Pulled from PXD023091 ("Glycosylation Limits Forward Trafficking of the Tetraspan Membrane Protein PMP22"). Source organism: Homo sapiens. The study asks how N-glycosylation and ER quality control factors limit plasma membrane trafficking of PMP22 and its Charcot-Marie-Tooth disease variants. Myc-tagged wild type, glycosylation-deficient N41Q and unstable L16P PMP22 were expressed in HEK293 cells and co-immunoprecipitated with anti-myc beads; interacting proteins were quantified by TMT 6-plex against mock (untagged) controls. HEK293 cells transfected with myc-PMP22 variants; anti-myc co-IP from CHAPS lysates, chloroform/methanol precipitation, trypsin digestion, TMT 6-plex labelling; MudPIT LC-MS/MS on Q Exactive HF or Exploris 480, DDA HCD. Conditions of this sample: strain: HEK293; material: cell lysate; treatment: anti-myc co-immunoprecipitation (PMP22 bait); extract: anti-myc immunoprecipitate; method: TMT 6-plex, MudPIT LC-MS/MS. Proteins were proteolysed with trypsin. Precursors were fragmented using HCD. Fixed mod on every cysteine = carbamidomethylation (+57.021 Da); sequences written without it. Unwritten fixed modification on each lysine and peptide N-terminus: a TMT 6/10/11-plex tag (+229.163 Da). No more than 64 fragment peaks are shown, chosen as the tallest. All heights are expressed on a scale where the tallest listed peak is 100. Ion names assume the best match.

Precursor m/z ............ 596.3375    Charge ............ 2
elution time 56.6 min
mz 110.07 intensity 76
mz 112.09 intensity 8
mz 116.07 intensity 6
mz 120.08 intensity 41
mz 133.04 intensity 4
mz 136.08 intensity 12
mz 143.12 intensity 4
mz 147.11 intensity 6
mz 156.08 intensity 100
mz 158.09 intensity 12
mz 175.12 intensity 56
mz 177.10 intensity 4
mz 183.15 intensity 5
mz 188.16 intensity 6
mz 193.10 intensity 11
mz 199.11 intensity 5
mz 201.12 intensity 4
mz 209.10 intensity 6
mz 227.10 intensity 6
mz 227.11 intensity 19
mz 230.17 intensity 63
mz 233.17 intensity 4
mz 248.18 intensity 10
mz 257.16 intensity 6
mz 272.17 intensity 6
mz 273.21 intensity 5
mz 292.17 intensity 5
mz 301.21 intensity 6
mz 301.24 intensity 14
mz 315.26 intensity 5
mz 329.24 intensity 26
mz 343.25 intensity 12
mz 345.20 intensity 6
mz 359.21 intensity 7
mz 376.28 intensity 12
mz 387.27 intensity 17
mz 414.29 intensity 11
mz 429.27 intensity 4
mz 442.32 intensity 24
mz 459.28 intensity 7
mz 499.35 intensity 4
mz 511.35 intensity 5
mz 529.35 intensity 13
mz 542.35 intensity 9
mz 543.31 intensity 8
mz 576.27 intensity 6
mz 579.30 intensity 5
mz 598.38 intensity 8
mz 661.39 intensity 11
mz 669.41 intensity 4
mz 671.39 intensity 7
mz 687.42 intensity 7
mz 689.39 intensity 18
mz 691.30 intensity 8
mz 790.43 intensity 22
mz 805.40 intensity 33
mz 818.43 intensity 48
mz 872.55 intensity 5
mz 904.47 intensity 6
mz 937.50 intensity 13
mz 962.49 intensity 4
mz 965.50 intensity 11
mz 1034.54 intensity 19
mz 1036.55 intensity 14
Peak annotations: y1 +R = 175.12 | y3 +VI = 387.27 | b1 +A = 301.21 | b2 +Q = 429.27 | b3 +N = 543.31 | b5 +FD = 805.40 | b6 +V = 904.47 | y1-NH3 = 158.09 | a1 = 273.21 | immonium R-NH3 = 112.09 | immonium F = 120.08 | cleaved tag = 230.17
Candidates:
#1 AQNFDVIR (confidence 98%)
Modifications: only the fixed ones
Molecular formula: C50[13C]4H87N14[15N]O15
Monoisotopic mass: 1190.6611 Da
Intensity explained: 28%
Backbone bonds with an ion: 6 of 7
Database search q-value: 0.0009
Organism: Homo sapiens
Observed mass: 1190.660 Da
Stretches of unproven order: F4-D5